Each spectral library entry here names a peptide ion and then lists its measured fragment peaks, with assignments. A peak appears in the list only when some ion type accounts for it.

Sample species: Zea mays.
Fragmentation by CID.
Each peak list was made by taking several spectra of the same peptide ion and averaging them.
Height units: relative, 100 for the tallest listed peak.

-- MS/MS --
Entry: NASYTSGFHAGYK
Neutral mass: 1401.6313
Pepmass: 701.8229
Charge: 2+
MZ	RA	Annotation
255.104	14	b3-H2O
273.115	12	b3
367.191	14	y3
418.164	18	b4-H2O
438.227	19	y4
537.220	10	b5
565.758	9	y10++
575.284	24	y5
600.268	13	y11-H2O++
606.244	10	b6-H2O
609.273	42	y11++
644.792	23	y12++
692.807	25	p-H2O++
693.303	41	p-NH3++
722.350	10	y6
779.373	46	y7
866.402	79	y8
949.437	9	y9-H2O
967.448	100	y9
1036.435	8	b10
1130.510	43	y10
1199.533	7	y11-H2O
1217.542	48	y11
Confidence: 0.99

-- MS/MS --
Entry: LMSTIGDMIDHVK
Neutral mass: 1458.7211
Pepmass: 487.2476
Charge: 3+
MZ	RA	Annotation
366.170	9	internal IDH
383.235	18	y3
498.260	27	y4
514.256	12	y9++
611.340	34	y5
742.380	22	y6
857.408	21	y7
914.427	100	y8
1027.509	21	y9
Confidence: 0.99

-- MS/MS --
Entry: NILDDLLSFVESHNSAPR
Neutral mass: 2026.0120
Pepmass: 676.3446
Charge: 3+
MZ	RA	Annotation
200.134	18	a2
571.267	15	b5
615.787	27	y11++
672.329	24	y12++
672.826	29	y12++ M+1
768.360	20	y7
786.382	23	y14++
843.900	41	y15++
897.401	13	y8
900.437	100	y16++
1143.544	8	y10
1230.574	21	y11
Confidence: 0.99

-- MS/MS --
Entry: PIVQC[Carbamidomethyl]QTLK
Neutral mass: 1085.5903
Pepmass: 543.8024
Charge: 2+
MZ	RA	Annotation
211.139	4	b2
260.194	5	y2
310.208	4	b3
361.240	3	y3
438.262	8	b4
438.723	2	y7++
472.268	3	y4-NH3
489.296	7	y4
535.283	5	p-NH3++
598.290	3	b5
649.324	30	y5
759.369	7	y6-H2O
760.355	11	y6-NH3
777.383	54	y6
799.400	2	a7
809.391	5	b7-H2O
827.396	7	b7
858.436	7	y7-H2O
859.422	8	y7-NH3
876.446	100	y7
972.500	4	y8-NH3
989.529	33	y8
Confidence: 0.99